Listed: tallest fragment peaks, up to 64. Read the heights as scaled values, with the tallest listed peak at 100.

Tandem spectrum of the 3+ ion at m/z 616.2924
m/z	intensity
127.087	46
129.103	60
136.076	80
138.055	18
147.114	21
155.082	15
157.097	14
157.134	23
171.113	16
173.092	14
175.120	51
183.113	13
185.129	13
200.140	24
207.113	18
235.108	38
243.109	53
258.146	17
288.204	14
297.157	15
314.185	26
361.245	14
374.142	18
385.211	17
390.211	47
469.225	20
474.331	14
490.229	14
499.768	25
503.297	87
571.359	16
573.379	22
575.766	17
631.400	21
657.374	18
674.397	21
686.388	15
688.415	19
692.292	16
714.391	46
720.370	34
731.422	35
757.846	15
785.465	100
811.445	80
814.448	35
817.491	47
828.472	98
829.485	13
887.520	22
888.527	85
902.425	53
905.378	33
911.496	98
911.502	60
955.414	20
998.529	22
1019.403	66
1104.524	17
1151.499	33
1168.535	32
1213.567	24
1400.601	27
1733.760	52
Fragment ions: 828.472: y7, 503.297: y4, 811.445: y7-NH3, 1019.403: b8, 175.120: y1, 390.211: y3, 714.391: y6-NH3, 731.422: y6, 905.378: b7, 1213.567: y10-H2O, 674.397: y5, 469.225: b4, 955.414: b8-CH4SO, 657.374: y5-NH3, 155.082: b2-CH4SO, 829.485: y7 13C
Top candidate: AM[Oxidation]LHFC[Carbamidomethyl]ENPGK[Carbamyl]IQSR
Match confidence: 90%
PTMs: oxidation on M2, carbamidomethylation on C6 and carbamylation on K11; Elemental formula: C77H123N25O24S2; Precursor mass error: -3.3 ppm; Explained intensity: 31%; Protein's organism: Enterobacter cloacae; Measured neutral mass: 1845.855 Da; Stretches of unproven order: A1-H4, F5-E7, Q13-S14

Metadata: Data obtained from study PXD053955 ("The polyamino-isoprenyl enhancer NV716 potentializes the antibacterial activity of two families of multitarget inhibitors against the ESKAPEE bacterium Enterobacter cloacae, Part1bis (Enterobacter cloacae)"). Organism: Enterobacter cloacae. Experimental condition: strain: ATCC 23355; material: cell lysate; extract: streptavidin enrichment of click-labelled proteins. The digestion used trypsin. Acquisition instrument: Q Exactive Plus. Fragment m/z values are singly charged equivalents where a charge could be assigned, and as recorded otherwise.